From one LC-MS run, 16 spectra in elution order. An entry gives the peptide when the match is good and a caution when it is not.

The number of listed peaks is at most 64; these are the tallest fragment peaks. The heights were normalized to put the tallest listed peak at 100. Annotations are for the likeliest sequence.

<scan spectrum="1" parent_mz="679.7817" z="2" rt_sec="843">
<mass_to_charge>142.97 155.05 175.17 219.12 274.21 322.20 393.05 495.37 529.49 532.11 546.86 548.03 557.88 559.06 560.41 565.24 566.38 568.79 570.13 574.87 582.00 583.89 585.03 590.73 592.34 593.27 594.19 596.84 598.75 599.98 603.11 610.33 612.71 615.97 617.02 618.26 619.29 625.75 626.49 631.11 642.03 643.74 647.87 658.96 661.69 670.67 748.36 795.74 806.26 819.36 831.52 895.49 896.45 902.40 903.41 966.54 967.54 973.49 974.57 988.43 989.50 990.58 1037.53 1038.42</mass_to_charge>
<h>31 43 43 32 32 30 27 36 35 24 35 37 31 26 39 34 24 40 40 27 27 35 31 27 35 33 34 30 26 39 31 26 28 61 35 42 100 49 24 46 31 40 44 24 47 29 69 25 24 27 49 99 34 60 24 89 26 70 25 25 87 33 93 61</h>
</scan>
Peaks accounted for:
y2 274.21
y5 619.29
y6 748.36
y7 895.49
y8 966.54
y9 1037.53
b3 322.20
y1 or b2 175.17
p-H2O²⁺ 670.67
y7+i 896.45
y8+i 967.54
y9+i 1038.42
Peptide matches:
1. SSM(+15.99)AAM(+15.99)ESEEVR, probability 0.99
PTMs: oxidation on M3 and oxidation on M6
Formula: C51H87N15O24S2
Protein: Calcium homeostasis modulator protein 5 (Calhm5, Q8R100)
Observed mass: 1357.549 Da
Order not fixed by the main ion series: S1-M3, S8-E10, V11-R12

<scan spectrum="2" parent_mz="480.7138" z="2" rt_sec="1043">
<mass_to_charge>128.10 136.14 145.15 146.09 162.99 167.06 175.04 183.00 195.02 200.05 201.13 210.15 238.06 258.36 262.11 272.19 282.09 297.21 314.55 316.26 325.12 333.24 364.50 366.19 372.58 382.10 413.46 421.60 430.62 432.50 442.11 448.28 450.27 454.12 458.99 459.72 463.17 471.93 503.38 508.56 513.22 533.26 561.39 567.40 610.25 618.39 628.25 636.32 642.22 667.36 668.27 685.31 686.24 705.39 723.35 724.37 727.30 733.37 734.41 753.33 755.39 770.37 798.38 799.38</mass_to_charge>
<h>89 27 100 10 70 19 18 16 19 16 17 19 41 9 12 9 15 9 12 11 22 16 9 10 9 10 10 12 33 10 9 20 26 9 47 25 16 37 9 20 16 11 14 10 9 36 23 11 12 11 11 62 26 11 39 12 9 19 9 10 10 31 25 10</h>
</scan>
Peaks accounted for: none
Peptide matches: no confident match
Observed mass: 959.413 Da

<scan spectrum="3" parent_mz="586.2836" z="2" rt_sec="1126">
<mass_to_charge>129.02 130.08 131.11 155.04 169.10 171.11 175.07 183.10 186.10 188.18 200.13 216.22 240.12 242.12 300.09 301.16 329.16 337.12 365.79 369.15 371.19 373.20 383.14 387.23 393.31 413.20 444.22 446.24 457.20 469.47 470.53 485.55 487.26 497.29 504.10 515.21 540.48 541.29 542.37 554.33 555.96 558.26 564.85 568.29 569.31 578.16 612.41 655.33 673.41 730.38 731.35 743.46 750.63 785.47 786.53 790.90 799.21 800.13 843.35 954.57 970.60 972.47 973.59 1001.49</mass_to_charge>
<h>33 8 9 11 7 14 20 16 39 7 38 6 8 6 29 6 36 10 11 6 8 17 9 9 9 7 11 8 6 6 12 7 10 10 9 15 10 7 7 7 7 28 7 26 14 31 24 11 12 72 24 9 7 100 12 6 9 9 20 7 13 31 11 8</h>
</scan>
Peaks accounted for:
y1 175.07
y6 730.38
y6²⁺ 365.79
y7 843.35
y8 972.47
b2 200.13
b3 329.16
y7-H2O²⁺ 413.20
y8-H2O 954.57
b2-NH3 183.10
p-NH3²⁺ 578.16
y6+i 731.35
y8+i 973.59
Peptide matches:
1. AQELPEEEAR, probability 0.85
PTMs: none
Formula: C48H78N14O20
Protein: Sarcospan (Sspn, Q62147)
Observed mass: 1170.553 Da
Order not fixed by the main ion series: A1-Q2, P5-A9

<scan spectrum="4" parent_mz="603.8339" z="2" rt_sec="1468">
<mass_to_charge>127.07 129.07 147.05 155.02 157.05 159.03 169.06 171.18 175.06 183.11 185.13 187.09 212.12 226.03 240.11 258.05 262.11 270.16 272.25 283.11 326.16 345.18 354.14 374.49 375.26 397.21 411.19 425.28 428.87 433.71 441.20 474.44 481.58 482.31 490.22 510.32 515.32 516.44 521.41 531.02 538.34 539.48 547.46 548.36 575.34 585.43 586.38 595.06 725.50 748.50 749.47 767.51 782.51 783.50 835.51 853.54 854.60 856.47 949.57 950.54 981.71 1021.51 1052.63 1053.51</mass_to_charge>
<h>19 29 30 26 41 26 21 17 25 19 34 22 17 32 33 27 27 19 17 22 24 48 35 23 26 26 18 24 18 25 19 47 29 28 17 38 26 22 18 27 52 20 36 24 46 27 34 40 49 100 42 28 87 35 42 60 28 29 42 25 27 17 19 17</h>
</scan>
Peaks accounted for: none
Peptide matches: unknown
Observed mass: 1205.653 Da

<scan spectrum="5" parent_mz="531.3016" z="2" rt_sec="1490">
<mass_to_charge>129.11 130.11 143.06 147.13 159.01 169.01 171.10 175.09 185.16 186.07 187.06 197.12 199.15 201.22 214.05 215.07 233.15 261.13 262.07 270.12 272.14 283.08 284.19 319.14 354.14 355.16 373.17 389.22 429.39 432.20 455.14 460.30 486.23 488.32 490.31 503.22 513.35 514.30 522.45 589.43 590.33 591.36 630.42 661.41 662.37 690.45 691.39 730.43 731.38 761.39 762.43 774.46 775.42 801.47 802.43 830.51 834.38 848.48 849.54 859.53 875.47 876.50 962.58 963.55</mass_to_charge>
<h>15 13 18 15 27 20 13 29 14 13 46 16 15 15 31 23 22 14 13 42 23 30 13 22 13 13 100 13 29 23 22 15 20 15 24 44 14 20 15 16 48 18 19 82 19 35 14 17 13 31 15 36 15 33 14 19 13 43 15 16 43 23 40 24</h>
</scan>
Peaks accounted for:
y1 175.09
y5 590.33
y6 661.41
y7 774.46
y8 875.47
y9 962.58
b2 187.06
b2-H2O 169.01
b3-H2O 270.12
a9 859.53
p-H2O²⁺ 522.45
y5+i 591.36
y6+i 662.37
y7+i 775.42
y8+i 876.50
y9+i 963.55
Peptide matches:
1. VSTLANTLSR, probability 0.98
PTMs: none
Formula: C44H80N14O16
Protein: Perilipin-1 (Plin1, Q8CGN5)
Observed mass: 1060.589 Da
Order not fixed by the main ion series: N6-S9

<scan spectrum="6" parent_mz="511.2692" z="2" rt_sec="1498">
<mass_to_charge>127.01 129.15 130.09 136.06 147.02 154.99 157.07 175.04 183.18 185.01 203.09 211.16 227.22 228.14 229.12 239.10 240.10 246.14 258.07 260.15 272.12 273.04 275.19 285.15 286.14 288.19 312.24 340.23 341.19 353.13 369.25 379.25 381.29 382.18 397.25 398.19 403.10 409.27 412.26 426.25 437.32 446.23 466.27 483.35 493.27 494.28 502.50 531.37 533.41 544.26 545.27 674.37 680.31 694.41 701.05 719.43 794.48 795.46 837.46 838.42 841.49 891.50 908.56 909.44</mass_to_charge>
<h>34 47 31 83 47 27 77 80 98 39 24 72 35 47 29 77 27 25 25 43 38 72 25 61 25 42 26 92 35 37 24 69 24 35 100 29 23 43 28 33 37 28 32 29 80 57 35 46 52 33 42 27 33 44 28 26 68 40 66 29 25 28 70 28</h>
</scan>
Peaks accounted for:
y1 147.02
y2 260.15
y4 446.23
y5 533.41
y6 680.31
y7 794.48
y8 908.56
b2 228.14
y1-H2O 129.15
y8-NH3 891.50
b2-NH3 211.16
p-H2O²⁺ 502.50
y7+i 795.46
y8+i 909.44
Peptide matches:
1. INNFSADIK, probability 0.98
PTMs: none
Formula: C45H72N12O15
Protein: Plastin-3 (Pls3, Q99K51)
Observed mass: 1020.524 Da
Order not fixed by the main ion series: A6-D7

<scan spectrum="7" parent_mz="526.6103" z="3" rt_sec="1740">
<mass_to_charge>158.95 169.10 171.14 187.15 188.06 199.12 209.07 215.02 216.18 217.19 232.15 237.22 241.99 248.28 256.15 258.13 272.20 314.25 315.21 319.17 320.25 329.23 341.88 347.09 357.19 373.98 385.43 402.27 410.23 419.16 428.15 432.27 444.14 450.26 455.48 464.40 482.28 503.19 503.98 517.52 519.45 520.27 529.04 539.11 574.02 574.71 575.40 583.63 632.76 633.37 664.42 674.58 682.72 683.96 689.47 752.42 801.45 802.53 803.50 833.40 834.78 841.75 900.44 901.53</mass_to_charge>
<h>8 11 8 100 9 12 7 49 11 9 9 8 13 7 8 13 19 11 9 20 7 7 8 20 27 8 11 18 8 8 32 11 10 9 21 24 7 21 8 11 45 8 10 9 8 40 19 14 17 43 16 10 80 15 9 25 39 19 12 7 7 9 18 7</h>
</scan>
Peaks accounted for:
y2 232.15
y4 402.27
y6 664.42
y7 801.45
y8 900.44
y9²⁺ 519.45
y10²⁺ 583.63
y11²⁺ 632.76
y12²⁺ 682.72
y12³⁺ 455.48
b2 215.02
b3 314.25
a2 187.15
y7+i 802.53
y8+i 901.53
Peptide matches:
1. DVVVQHVHFDGLGR, probability 0.98
PTMs: none
Formula: C70H108N22O20
Protein: Sorting and assembly machinery component 50 homolog (Samm50, Q8BGH2)
Observed mass: 1576.809 Da
Order not fixed by the main ion series: D1-V2, F9-D10, G11-L12, G13-R14

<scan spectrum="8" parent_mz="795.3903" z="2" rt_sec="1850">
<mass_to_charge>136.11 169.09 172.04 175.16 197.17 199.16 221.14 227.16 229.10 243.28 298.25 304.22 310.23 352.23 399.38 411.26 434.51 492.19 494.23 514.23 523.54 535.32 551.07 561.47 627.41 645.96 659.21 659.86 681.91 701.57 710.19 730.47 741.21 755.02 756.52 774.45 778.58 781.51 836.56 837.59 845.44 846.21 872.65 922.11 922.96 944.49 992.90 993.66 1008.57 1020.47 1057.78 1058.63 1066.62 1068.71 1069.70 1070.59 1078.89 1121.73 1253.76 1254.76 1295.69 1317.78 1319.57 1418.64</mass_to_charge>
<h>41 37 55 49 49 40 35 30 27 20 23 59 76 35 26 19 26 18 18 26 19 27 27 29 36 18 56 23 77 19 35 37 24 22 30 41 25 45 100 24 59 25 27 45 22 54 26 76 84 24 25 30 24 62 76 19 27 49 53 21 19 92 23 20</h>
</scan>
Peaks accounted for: none
Peptide matches: no confident match
Observed mass: 1588.766 Da

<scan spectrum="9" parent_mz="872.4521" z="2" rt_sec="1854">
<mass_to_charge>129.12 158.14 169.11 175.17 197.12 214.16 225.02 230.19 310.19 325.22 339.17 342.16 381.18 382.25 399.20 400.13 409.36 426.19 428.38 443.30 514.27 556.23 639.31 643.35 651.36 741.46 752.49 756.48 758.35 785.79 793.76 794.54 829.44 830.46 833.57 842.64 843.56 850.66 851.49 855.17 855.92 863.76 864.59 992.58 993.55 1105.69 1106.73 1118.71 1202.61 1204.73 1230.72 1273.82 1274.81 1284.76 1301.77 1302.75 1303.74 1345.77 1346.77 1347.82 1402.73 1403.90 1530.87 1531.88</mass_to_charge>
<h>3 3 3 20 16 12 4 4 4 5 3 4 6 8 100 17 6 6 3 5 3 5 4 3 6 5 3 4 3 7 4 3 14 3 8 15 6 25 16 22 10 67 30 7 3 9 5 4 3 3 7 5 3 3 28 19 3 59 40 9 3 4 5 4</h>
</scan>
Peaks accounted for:
y1 175.17
y3 399.20
y4 514.27
y6 758.35
y7 829.44
y8 992.58
y9 1105.69
y10 1204.73
y11 1301.77
y11²⁺ 651.36
y12 1402.73
y13 1530.87
b2 214.16
b3 342.16
b4 443.30
b6 639.31
b7 752.49
b11 1230.72
b12 1345.77
y1-NH3 158.14
y3-H2O 381.18
y3-NH3 382.25
y6-NH3 741.46
y11-NH3 1284.76
b2-NH3 197.12
b3-NH3 325.22
b4-NH3 426.19
p-H2O²⁺ 863.76
y3+i 400.13
y7+i 830.46
y8+i 993.55
y9+i 1106.73
y11+i 1302.75
b12+i 1346.77
y13+i 1531.88
Peptide matches:
1. GRQTPVLYAMLDHSR, probability 0.99
PTMs: none
Formula: C75H122N24O22S
Protein: Myelin protein P0 (Mpz, P27573)
Observed mass: 1742.890 Da
Order not fixed by the main ion series: G1-R2, M10-L11, H13-S14

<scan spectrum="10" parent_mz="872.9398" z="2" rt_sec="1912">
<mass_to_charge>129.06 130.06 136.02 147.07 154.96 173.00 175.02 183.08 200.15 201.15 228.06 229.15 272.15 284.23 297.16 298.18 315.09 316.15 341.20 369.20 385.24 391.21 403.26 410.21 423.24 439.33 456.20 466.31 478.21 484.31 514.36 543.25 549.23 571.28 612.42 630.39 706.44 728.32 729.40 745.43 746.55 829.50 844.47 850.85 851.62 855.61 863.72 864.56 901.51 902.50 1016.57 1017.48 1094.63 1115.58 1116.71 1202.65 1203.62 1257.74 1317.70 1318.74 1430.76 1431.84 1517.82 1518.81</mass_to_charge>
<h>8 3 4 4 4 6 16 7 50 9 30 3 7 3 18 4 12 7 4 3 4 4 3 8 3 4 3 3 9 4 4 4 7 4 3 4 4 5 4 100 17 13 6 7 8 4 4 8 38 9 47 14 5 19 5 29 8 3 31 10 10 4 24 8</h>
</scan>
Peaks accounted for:
y1 175.02
y3 391.21
y4 478.21
y5 549.23
y7 745.43
y9 901.51
y10 1016.57
y11 1115.58
y12 1202.65
y13 1317.70
y14 1430.76
y15 1517.82
b2 228.06
b3 315.09
b5 543.25
b7 729.40
y2-H2O 272.15
y7-NH3 728.32
b3-H2O 297.16
b4-H2O 410.21
b6-H2O 612.42
a2 200.15
y7+i 746.55
y9+i 902.50
y10+i 1017.48
y11+i 1116.71
y12+i 1203.62
y13+i 1318.74
y14+i 1431.84
y15+i 1518.81
Peptide matches:
1. NISLDSVDGVPVASTDR, probability 0.99
PTMs: none
Formula: C72H121N21O29
Protein: Ciliary neurotrophic factor (Cntf, P51642)
Observed mass: 1743.865 Da
Order not fixed by the main ion series: N1-I2, G9-V10, P11-V12, T15-D16

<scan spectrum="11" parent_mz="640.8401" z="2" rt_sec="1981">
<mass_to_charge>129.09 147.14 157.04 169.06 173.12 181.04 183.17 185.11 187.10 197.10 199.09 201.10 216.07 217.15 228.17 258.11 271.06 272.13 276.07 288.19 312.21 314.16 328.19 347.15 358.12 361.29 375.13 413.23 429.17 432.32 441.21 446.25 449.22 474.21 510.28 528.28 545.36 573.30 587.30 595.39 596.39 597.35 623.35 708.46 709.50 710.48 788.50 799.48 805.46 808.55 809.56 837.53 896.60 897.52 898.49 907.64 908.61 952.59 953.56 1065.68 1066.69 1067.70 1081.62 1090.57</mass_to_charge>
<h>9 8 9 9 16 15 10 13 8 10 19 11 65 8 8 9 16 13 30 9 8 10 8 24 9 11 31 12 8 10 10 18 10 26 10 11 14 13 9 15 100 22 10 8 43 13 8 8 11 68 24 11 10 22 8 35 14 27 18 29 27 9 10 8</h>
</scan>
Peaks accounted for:
y1 147.14
y3 361.29
y4 432.32
y5 595.39
y6 708.46
y7 837.53
y8 952.59
y9 1065.68
b2 216.07
b5 573.30
y1-H2O 129.09
b2-NH3 199.09
b3-NH3 312.21
y8+i 953.56
Peptide matches:
1. SQIDELYATIK, probability 0.99
PTMs: none
Formula: C57H93N13O20
Protein: Long-chain-fatty-acid--CoA ligase 1 (Acsl1, P41216)
Observed mass: 1279.666 Da
Order not fixed by the main ion series: S1-Q2, T9-I10

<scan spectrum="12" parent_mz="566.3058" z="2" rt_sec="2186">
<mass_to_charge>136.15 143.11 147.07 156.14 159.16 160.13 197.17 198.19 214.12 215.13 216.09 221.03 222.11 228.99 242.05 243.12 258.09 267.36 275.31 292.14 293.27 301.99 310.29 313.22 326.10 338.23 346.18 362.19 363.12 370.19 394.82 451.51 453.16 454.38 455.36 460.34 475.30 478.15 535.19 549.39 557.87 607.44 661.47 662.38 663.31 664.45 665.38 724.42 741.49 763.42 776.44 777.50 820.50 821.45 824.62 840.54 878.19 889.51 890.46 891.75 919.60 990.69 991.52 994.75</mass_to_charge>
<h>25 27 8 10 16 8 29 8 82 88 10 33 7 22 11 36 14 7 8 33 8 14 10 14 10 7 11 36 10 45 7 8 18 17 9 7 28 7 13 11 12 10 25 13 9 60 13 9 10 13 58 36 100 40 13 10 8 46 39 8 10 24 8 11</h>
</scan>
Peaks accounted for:
y1 147.07
y2 275.31
y3 362.19
y4 475.30
y5 661.47
y6 776.44
y7 889.51
b2 243.12
b3-H2O 338.23
a2 215.13
imm. W 159.16
y3+i 363.12
y5+i 662.38
y6+i 777.50
Peptide matches:
1. EIIDWLSQK, probability 0.98
PTMs: none
Formula: C52H82N12O16
Observed mass: 1130.597 Da
Order not fixed by the main ion series: E1-I2

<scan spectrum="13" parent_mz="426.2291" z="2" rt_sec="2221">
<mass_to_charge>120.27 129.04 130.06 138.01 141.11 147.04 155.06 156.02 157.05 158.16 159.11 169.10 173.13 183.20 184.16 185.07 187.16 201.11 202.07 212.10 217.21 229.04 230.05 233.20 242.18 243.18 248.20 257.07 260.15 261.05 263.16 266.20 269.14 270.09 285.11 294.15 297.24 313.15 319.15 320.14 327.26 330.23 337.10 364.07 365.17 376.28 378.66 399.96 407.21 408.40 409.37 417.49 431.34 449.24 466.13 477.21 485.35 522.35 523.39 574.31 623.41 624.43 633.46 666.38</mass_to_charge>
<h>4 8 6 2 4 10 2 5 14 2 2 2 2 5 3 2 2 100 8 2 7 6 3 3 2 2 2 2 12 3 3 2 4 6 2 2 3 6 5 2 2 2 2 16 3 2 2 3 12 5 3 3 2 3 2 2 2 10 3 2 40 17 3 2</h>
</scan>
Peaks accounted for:
y1 147.04
y2 260.15
y3 407.21
y4 522.35
y5 623.41
b2 229.04
b3 330.23
y1-H2O 129.04
y2-H2O 242.18
a2 201.11
y3+i 408.40
y4+i 523.39
y5+i 624.43
Peptide matches:
1. DLTDFLK, probability 0.80
Observed mass: 850.444 Da

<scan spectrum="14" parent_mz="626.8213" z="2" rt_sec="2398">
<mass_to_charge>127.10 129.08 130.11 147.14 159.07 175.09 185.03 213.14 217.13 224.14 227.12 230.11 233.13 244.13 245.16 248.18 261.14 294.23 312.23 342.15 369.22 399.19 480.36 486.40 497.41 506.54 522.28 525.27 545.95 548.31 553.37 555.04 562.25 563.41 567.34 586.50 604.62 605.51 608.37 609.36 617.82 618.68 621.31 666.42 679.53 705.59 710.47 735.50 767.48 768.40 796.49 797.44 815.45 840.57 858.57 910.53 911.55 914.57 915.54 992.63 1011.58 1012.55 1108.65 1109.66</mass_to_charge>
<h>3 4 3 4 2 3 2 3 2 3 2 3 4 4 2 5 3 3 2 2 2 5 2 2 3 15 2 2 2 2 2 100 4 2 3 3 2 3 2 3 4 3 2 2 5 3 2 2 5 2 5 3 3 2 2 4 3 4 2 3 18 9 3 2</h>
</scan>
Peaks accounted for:
y1 147.14
y2 294.23
y3 480.36
y4 567.34
y5 666.42
y6 767.48
y7 914.57
y8 1011.58
y8²⁺ 506.54
y9 1108.65
y9²⁺ 555.04
b5 486.40
b2-H2O 127.10
b3-H2O 224.14
imm. W 159.07
y6+i 768.40
y7+i 915.54
y8+i 1012.55
y9+i 1109.66
Peptide matches:
1. GSPPFTVSWFK, probability 0.99
PTMs: none
Formula: C62H85N13O15
Protein: Titin (Ttn, A2ASS6)
Observed mass: 1251.628 Da
Order not fixed by the main ion series: G1-S2

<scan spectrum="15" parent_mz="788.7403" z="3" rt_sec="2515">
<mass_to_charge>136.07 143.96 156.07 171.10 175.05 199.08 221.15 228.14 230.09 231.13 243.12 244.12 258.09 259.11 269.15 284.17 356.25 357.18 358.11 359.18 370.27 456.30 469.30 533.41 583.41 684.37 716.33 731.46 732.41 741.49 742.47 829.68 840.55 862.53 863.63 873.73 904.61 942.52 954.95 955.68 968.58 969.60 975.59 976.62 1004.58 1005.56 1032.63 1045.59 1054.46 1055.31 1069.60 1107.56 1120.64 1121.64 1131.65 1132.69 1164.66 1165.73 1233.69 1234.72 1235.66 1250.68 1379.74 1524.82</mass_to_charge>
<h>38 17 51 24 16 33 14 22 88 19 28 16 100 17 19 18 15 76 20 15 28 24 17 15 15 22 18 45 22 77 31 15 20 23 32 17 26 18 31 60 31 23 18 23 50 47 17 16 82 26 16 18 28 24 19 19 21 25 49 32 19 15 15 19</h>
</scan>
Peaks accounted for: none
Peptide matches: unassigned
Observed mass: 2363.199 Da

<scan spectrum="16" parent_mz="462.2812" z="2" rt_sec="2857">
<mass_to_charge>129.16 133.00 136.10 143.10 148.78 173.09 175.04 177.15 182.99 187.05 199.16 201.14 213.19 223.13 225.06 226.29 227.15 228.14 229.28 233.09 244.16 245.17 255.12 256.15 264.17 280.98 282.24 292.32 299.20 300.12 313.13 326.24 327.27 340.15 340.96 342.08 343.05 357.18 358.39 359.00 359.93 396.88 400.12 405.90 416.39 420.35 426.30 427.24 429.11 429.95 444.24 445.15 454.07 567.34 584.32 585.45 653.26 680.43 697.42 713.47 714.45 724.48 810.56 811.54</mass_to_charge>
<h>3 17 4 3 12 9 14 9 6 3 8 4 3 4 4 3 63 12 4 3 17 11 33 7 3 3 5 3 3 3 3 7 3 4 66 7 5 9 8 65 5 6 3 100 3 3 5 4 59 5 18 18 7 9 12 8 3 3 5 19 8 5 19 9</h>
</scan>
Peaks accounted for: none
Peptide matches: none found
Observed mass: 922.548 Da

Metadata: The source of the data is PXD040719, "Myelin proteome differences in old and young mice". The sample analysed here came from Mus musculus. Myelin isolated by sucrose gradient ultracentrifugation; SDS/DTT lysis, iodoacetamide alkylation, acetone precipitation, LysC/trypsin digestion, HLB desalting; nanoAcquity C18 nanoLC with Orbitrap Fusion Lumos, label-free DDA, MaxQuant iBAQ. Sample details: strain: C57BL/6J; material: sciatic nerve myelin fraction (pooled nerves); extract: myelin isolated by sucrose gradient ultracentrifugation. Enzymatic digestion was performed using trypsin. Fragmentation was carried out by HCD, with Orbitrap Fusion Lumos as the instrument. Fragment m/z values are accurate only to about 0.5.